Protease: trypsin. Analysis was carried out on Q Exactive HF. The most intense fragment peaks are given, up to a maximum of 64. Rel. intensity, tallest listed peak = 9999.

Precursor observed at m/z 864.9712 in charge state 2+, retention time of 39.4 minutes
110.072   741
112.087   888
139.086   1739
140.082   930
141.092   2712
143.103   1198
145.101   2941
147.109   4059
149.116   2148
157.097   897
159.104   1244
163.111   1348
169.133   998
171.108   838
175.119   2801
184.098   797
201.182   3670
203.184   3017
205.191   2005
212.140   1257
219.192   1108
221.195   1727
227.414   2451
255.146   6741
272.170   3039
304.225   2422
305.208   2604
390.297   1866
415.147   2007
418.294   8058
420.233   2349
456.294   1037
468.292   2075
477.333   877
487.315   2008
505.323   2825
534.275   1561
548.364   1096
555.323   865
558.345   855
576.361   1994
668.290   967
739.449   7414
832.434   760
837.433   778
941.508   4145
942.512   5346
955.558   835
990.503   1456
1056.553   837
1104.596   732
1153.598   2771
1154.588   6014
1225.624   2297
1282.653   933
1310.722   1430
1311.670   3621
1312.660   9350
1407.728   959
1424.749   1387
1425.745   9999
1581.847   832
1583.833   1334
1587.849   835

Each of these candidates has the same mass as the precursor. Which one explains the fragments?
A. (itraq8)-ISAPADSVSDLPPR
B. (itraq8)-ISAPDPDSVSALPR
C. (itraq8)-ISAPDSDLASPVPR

Choice C ((itraq8)-ISAPDSDLASPVPR).

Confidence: confident, 99%
Peaks accounted for:
175.119 → y1
272.170 → y2
468.292 → y4
555.323 → y5
739.449 → y7
941.508 → y9
1056.553 → y10
1153.598 → y11
1311.670 → y13
418.294 → b1
505.323 → b2
576.361 → b3
990.503 → b7
255.146 → y2-NH3
837.433 → y8-NH3
487.315 → b2-H2O
558.345 → b3-H2O
390.297 → a1
477.333 → a2
548.364 → a3
415.147 → int. PDSD
112.087 → R-NH3 immonium